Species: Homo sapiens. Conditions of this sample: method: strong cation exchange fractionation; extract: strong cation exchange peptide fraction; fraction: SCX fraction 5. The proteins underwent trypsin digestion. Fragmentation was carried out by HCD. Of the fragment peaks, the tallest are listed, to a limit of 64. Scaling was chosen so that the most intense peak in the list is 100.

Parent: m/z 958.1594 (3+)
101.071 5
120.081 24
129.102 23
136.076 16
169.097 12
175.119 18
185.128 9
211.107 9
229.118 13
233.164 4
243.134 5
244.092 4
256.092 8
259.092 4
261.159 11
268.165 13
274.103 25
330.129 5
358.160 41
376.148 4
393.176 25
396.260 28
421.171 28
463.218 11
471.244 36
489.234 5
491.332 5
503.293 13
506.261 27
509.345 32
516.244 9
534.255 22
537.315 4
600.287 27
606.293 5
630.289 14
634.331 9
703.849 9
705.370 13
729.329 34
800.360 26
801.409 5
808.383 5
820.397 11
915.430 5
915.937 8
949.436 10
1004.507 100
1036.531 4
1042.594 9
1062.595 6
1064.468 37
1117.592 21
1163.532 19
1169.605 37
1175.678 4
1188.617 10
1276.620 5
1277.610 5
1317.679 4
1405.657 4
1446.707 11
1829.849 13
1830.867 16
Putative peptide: ASDFLPAVKIPQQAELVDEDAMSQIR via the M+1 peak
Assignment confidence: 0.90
Molecular formula: C125H203N33O42S
Monoisotopic mass: 2870.4484 Da
Matched intensity: 50%
Bonds covered: 15 of 25
Neutral mass: 2871.456 Da (M+1 peak)
Fragment annotation:
mz,ion
175.119,y1
503.293,y4
634.331,y5
705.370,y6
820.397,y7
949.436,y8
1064.468,y9
1163.532,y10
1276.620,y11
1405.657,y12
1829.849,y16
915.430,y16^2+
1169.605,y21^2+
274.103,b3
421.171,b4
534.255,b5
801.409,b8
1042.594,b10
256.092,b3-18
516.244,b5-18
393.176,a4
506.261,a5
268.165,internal PAV
396.260,internal PAVK
463.218,internal SDFL
509.345,internal PAVKI
101.071,immonium Q
120.081,immonium F
915.937,y16^2+ isotope
1830.867,y16 isotope